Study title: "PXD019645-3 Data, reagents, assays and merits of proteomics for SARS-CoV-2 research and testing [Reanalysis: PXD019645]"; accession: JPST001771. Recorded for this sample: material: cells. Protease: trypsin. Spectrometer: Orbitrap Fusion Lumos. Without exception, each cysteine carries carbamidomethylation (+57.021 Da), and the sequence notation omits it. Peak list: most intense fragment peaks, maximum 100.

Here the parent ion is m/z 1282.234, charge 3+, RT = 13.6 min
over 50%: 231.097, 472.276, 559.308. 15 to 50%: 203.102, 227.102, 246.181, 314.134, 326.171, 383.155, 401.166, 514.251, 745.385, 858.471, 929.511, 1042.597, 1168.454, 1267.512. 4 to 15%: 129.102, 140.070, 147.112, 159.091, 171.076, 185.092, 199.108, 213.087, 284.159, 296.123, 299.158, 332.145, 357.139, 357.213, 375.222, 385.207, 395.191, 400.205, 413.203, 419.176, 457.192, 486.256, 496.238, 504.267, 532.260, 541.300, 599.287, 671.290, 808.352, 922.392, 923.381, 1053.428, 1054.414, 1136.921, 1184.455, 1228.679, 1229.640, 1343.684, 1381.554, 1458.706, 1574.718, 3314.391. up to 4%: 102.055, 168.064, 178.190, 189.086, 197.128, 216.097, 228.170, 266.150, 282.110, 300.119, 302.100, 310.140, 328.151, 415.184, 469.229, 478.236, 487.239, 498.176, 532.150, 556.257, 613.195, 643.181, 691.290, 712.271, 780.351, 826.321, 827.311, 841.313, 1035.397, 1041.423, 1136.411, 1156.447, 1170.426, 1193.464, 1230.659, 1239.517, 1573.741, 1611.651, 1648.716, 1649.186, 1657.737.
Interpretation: TETSLPETEVDHNMDVNTEEDDDGELALWSPEVK [confident, 99%]
Modified residues: none | Explained intensity: 67% | Cleavages seen: 16 of 33 | Precursor neutral mass: 3843.680 Da
Fragment annotation:
imm(E) 102.055
y1-H2O 129.102
y1 147.112
imm(W) 159.091
int. TS-H2O 171.076
int. SP 185.092
int. TS 189.086
int. PE-CO 199.108
a2 203.102
b2-H2O 213.087
int. NT 216.097
int. PE 227.102
y2-H2O 228.170
b2 231.097
y2 246.181
int. DGE 302.100
int. PET-H2O 310.140
b3-H2O 314.134
int. PEV 326.171
int. PET 328.151
b3 332.145
y3-H2O 357.213
y3 375.222
b4-H2O 401.166
int. SPEV 413.203
int. DGEL 415.184
b4 419.176
int. PETE 457.192
y4 472.276
int. DHNM 498.176
a5 504.267
b5-H2O 514.251
b5 532.260
y5-H2O 541.300
int. PETEV 556.257
y5 559.308
int. PETEVD 671.290
y6 745.385
y7 858.471
y8 929.511
y9 1042.597
y12 1343.684
y13 1458.706
y14 1573.741
y29-NH3++ 1648.716